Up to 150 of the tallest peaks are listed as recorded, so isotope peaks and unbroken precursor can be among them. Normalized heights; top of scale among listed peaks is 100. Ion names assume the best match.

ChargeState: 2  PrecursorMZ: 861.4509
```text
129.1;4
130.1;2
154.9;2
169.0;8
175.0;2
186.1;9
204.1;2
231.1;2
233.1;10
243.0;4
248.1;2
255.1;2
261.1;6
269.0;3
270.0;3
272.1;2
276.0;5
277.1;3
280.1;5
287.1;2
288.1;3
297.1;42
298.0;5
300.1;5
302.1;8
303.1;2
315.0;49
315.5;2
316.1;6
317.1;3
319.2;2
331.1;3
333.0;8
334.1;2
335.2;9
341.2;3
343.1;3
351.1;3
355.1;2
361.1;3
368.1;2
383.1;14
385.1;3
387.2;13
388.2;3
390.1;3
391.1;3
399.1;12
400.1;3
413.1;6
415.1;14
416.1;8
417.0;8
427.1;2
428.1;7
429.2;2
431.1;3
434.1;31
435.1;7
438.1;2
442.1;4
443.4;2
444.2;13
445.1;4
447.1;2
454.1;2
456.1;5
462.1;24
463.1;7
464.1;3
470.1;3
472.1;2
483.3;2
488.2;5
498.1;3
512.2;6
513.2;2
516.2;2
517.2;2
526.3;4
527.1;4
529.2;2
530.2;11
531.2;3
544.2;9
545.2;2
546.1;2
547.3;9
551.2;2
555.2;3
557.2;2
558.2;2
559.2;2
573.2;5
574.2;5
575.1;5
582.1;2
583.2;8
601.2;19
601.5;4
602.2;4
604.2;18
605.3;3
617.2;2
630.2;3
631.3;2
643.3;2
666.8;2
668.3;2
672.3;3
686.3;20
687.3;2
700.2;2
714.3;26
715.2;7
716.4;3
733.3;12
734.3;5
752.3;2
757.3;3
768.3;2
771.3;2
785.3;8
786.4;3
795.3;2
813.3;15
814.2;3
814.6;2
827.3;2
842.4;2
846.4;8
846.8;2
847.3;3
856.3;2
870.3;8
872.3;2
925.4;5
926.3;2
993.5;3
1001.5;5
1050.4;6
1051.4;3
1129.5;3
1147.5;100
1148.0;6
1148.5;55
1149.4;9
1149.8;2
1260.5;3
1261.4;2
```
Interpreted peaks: 335.2: y3+; 434.1: y4+; 547.3: y5+; 604.2: y6+; 733.3: y7+; 846.4: y8+; 993.5: y9+; 1147.5: y11+; 315.0: b3+; 462.1: b4+; 575.1: b5+; 672.3: b6+; 129.1: y1-H2O+; 529.2: y5-H2O+; 530.2: y5-NH3+; 169.0: b2-H2O+; 297.1: b3-H2O+; 444.2: b4-H2O+; 557.2: b5-H2O+; 287.1: a3+; 435.1: y4+ isotope; 463.1: b4+ isotope; 531.2: y5-NH3+ isotope; 605.3: y6+ isotope; 734.3: y7+ isotope
Peptide: EGQFIPGFIEGIVGMK (secure, 99%)
Chemical formula: C80H124N18O22S | Theoretical neutral mass: 1720.8858 Da | Error: +0.8 ppm | Matched intensity: 39% | Source protein: Trigger factor (tig, Q118P4) | Location: 206-221 | Measured neutral mass: 1720.887 Da | Stretches of unproven order: E1-Q3, G14-K16

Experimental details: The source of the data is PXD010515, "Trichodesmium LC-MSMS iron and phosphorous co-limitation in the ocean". In terms of species, the sample is from Trichodesmium erythraeum IMS101. The sample: strain: IMS101. The proteins were cleaved with trypsin. Data were collected on Orbitrap Fusion. Fragment masses are of low resolution, good to about 0.5 m/z.